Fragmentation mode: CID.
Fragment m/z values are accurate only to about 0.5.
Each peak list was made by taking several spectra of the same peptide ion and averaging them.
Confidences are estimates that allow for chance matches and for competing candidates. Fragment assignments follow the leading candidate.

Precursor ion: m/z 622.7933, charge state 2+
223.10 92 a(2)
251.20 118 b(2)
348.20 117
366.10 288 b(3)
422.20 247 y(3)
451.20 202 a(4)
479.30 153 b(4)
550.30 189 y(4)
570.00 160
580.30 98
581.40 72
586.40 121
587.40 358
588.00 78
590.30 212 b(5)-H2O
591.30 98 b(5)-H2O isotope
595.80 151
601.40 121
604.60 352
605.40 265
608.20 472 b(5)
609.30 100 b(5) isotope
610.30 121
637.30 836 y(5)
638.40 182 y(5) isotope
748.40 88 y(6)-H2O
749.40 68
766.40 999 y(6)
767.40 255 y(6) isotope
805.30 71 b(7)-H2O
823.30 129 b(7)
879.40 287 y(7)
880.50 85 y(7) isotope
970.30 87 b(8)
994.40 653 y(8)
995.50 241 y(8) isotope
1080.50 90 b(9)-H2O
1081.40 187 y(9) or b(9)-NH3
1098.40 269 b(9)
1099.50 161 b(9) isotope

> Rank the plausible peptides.
YSDLESQFQK, very high

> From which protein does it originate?
Putative nucleosome assembly protein C364.06 (SPCC364.06, O59797), residues 89 to 98.

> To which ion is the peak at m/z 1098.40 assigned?
The ion b(9) accounts for m/z 1098.40: the first 9 residues (YSDLESQFQ), charge 1+.

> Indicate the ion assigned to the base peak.
m/z 766.40 represents y(6), namely the last 6 residues (ESQFQK), charge 1+.

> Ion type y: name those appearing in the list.
y3, y4, y5, y6, y7 and y8.